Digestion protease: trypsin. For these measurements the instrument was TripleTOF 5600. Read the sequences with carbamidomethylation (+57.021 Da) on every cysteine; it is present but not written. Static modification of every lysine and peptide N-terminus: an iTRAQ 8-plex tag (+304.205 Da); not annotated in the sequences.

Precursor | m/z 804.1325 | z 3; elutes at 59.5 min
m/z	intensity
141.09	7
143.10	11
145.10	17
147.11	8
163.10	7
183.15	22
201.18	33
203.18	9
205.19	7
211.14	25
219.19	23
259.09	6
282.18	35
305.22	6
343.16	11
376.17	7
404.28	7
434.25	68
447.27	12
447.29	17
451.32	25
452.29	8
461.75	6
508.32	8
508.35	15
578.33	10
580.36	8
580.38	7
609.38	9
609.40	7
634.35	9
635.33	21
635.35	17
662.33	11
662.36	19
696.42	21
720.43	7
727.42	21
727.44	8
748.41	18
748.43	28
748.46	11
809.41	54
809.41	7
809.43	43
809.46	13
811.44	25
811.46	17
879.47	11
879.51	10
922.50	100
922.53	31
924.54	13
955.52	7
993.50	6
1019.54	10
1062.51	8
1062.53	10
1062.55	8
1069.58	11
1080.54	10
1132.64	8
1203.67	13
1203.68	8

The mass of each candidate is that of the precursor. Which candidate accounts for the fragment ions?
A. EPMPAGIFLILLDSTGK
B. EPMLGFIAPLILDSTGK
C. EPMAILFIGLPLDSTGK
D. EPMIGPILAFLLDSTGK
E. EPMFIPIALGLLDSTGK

Answer E: EPMFIPIALGLLDSTGK. b and y ions matched: 8 for A, 8 for B, 8 for C, 8 for D and 13 for E.

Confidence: 99%
Peaks accounted for:
| m/z | ion |
|---|---|
| 451.32 | y1 |
| 508.35 | y2 |
| 609.40 | y3 |
| 696.42 | y4 |
| 811.44 | y5 |
| 924.54 | y6 |
| 434.25 | b1 |
| 662.36 | b3 |
| 809.41 | b4 |
| 922.50 | b5 |
| 1019.54 | b6 |
| 1132.64 | b7 |
| 1203.68 | b8 |
| 634.35 | a3 |
| 282.18 | internal PIA |
| 376.17 | internal PMF |
| 452.29 | internal PIALG |
| 305.22 | intact tag |